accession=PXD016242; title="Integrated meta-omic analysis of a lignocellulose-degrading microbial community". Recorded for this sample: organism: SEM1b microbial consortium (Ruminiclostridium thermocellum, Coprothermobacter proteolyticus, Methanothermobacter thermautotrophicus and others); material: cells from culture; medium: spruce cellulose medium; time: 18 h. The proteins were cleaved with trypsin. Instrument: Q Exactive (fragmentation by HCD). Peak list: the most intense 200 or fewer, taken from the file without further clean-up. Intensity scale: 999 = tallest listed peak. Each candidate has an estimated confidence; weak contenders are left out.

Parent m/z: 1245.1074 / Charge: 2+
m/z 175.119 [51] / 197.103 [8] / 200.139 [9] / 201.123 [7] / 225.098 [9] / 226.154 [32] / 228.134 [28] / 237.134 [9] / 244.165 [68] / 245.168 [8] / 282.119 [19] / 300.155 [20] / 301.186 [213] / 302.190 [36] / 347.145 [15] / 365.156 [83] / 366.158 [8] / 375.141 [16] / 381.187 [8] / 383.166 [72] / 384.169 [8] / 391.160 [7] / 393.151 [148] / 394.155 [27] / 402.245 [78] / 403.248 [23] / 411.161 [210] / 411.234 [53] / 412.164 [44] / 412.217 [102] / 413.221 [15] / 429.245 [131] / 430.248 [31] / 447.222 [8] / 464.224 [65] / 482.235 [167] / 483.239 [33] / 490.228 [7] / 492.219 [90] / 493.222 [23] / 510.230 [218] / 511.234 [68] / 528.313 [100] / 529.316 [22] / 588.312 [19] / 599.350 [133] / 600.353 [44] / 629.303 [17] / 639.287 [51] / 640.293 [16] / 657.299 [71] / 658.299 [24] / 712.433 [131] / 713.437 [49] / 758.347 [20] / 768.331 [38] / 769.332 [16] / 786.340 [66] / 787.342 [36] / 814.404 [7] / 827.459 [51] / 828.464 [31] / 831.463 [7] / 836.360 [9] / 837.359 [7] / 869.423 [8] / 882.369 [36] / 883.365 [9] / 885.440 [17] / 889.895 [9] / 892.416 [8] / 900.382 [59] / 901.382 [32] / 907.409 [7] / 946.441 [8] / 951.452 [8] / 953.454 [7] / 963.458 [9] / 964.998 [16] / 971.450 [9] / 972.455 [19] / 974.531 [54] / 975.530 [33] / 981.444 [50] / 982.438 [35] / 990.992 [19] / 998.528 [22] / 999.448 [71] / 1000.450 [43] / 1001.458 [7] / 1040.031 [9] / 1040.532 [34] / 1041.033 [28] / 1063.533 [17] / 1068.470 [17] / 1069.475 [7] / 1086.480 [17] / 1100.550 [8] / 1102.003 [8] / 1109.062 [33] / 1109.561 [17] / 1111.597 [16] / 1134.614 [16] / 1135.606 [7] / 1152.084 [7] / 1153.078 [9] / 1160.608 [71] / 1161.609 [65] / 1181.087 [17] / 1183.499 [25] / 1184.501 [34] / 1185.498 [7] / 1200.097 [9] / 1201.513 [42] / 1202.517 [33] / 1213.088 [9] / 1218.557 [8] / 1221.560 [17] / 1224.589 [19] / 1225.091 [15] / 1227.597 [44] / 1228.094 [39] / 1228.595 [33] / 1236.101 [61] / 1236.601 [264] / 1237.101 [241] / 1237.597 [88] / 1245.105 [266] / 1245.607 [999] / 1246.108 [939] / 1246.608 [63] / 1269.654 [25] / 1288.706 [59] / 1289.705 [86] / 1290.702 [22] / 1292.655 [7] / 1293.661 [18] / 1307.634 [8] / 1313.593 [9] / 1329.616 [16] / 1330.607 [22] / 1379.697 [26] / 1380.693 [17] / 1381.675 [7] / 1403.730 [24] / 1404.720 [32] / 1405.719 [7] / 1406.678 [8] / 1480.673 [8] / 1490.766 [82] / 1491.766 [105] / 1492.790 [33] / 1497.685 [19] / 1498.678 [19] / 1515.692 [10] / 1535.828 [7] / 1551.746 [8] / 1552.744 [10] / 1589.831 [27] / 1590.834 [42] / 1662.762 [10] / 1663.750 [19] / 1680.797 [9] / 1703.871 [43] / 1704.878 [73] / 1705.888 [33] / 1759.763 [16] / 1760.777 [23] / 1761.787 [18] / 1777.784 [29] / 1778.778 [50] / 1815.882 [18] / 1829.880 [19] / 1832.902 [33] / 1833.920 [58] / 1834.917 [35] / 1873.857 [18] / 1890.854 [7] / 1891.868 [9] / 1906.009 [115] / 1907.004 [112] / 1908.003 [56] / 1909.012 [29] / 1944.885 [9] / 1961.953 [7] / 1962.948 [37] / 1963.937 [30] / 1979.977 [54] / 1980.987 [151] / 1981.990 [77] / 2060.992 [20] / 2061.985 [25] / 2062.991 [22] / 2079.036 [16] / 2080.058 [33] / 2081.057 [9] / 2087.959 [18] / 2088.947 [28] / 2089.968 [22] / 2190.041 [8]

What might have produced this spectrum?
EGSHVFENVSDKWFDIAVQGPK
Probability correct: 0.99

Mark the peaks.
1245.11 is precursor^2, 1236.60 is precursor-NH3^2, 1237.10 is precursor-NH3^2 isotope, 510.23 is b5, 301.19 is y3, 411.16 is b4, 482.24 is a5, 393.15 is b4-H2O, 599.35 is y6, 429.25 is y4, 712.43 is y7, 1491.77 is y13 isotope, 412.22 is y4-NH3, 528.31 is y5, 492.22 is b5-H2O, 1237.60 is precursor-NH3^2 2nd isotope, 1289.71 is y11 isotope, 1490.77 is y13, 1704.88 is y15 isotope, 383.17 is a4, 1160.61 is y10, 999.45 is b9, 657.30 is b6, 244.17 is y2, 511.23 is b5 isotope, 786.34 is b7, 1161.61 is y10 isotope, 1236.10 is precursor-H2O^2, 900.38 is b8, 1288.71 is y11, 1833.92 is y16 isotope, 974.53 is y9, 1979.98 is y17, 411.23 is y4-H2O, 639.29 is b6-H2O, 827.46 is y8, 981.44 is b17^2, 1778.78 is b15 isotope, 713.44 is y7 isotope, 600.35 is y6 isotope, 412.16 is b4 isotope, 1703.87 is y15, 1000.45 is b9 isotope, 1590.83 is y14 isotope, 1201.51 is b11, 768.33 is b7-H2O, 1962.95 is y17-NH3, 882.37 is b8-H2O, 302.19 is y3 isotope, 787.34 is b7 isotope, 1834.92 is y16 2nd isotope, 1184.50 is b11-H2O isotope, 1832.90 is y16, 1705.89 is y15 2nd isotope, 483.24 is a5 isotope, 1202.52 is b11 isotope, 975.53 is y9 isotope, 901.38 is b8 isotope, 226.15 is y2-H2O, 430.25 is y4 isotope, 828.46 is y8 isotope, 1963.94 is y17-NH3 isotope, 1777.78 is b15, 228.13 is internal VQ, 1589.83 is y14, 394.16 is b4-H2O isotope, 1183.50 is b11-H2O, 2061.99 is b18 isotope, 658.30 is b6 isotope, 1403.73 is y12, 1760.78 is b15-H2O isotope, 493.22 is b5-H2O isotope, 2062.99 is b18 2nd isotope, 529.32 is y5 isotope, 1290.70 is y11 2nd isotope, 300.16 is internal DIA, 2060.99 is b18, 758.35 is b13^2, 1497.69 is b13-H2O, 972.46 is b17-H2O^2, 1498.68 is b13-H2O isotope, 282.12 is internal GSH, 1815.88 is y16-NH3, 1873.86 is b16-NH3, 1761.79 is b15-H2O 2nd isotope, 629.30 is a6, 1086.48 is b10, 1068.47 is b10-H2O, 1329.62 is b12, 2079.04 is y18, 1759.76 is b15-H2O, 640.29 is b6-H2O isotope, 769.33 is b7-H2O isotope, 413.22 is y4-NH3 isotope, 1515.69 is b13, 1662.76 is b14, 1891.87 is b16 isotope, 1944.89 is b17-NH3, 1040.03 is y18^2, 225.10 is internal SH, 200.14 is internal VQ-CO, 237.13 is internal HV, 971.45 is a9, 883.37 is b8-H2O isotope, 245.17 is y2 isotope, 381.19 is internal GSHV, 197.10 is internal SH-CO, 384.17 is a4 isotope, 447.22 is internal FDIA, 1961.95 is y17-H2O, 490.23 is internal VFEN, 1069.48 is b10-H2O isotope, 1890.85 is b16, 391.16 is internal FEN, 1152.08 is y20^2, 1185.50 is b11-H2O 2nd isotope, 1001.46 is b9 2nd isotope

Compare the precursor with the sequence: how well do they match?
theoretical_mz=1245.1084; error=-0.8 ppm.